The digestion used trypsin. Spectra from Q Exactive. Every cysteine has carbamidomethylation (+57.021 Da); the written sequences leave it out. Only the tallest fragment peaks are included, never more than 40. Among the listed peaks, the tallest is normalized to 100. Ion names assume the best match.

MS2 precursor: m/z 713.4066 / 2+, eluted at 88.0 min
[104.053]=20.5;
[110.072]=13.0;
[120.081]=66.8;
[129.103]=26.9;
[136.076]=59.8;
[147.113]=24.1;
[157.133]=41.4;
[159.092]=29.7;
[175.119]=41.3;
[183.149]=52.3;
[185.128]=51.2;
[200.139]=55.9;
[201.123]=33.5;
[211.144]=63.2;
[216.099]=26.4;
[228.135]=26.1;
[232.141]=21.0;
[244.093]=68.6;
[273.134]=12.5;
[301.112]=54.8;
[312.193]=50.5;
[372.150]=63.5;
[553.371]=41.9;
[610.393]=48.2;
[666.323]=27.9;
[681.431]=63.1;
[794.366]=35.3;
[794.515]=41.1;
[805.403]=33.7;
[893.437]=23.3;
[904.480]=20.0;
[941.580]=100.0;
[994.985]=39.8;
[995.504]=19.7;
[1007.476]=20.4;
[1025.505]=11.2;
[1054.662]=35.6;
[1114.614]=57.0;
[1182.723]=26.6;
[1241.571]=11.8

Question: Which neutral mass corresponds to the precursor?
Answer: 1424.799 Da, the result of (m/z minus 1.00728) times 2.

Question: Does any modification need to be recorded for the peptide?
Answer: No.

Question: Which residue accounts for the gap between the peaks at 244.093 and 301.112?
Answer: Spacing 57.019 -> glycine (G), residue mass 57.021.

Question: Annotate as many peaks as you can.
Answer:
y1 +K 147.113
y5 553.371
y6 +G 610.393
y7 +A 681.431
y8 +L 794.515
y9 +F 941.580
y10 +I 1054.662
y12 +GA 1182.723
b2 +NE 244.093
b3 +G 301.112
b4 +A 372.150
y1-H2O 129.103
a2 216.099
internal-AI-CO 157.133
internal-PL-CO 183.149
internal-AI 185.128
internal-PL 211.144
F immonium 120.081

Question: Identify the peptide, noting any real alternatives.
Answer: NEGAIFLAGPPLVK, probability 0.99

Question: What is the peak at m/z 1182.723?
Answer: Ion y12 is the peak at m/z 1182.723: the last 12 residues (GAIFLAGPPLVK), charge 1+.

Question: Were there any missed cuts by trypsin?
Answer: No, none.

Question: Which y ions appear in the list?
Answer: y1, y5, y6, y7, y8, y9, y10 and y12.

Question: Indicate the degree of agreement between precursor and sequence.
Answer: The m/z calculates to 713.4087, so the error is -2.9 ppm.